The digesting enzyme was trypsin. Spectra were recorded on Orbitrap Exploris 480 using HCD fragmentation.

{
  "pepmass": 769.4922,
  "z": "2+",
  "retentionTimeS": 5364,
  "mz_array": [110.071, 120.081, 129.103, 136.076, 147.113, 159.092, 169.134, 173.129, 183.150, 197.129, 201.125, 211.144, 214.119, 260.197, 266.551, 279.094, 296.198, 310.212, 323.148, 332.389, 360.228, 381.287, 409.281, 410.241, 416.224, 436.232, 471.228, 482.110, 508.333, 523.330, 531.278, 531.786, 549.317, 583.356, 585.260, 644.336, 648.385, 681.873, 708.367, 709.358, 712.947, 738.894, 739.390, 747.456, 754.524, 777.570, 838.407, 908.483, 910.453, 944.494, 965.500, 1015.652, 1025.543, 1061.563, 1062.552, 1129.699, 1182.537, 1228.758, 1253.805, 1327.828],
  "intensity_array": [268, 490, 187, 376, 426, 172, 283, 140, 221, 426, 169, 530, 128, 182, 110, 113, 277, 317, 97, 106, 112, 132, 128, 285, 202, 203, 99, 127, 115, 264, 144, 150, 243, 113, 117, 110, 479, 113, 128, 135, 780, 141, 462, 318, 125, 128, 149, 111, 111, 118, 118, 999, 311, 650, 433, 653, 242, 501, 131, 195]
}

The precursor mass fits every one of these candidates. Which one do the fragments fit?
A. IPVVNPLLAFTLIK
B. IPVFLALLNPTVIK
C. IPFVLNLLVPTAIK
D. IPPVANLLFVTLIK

The answer is A. A count of matched b and y ions gives 12 for A, 7 for B, 5 for C and 5 for D.

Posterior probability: 0.99
Fragment annotation: y(1) 147.113 | y(2) 260.197 | y(9) 1015.652 | y(9)^2 508.333 | y(10) 1129.699 | y(11) 1228.758 | y(12) 1327.828 | y(13)^2 712.947 | b(2) 211.144 | b(3) 310.212 | b(4) 409.281 | b(5) 523.330 | y(1)-18 129.103 | a(2) 183.150 | a(4) 381.287 | internal PVV 296.198 | internal PVVN 410.241 | imm(F) 120.081
Probable co-eluting peptide: GAHGIIVVYDVTDQESFNNVK (3+), giving b(4) 323.148 | b(5) 436.232 | b(6) 549.317 | b(7) 648.385 | y(6) 708.367 | b(8) 747.456 | b(10) 1025.543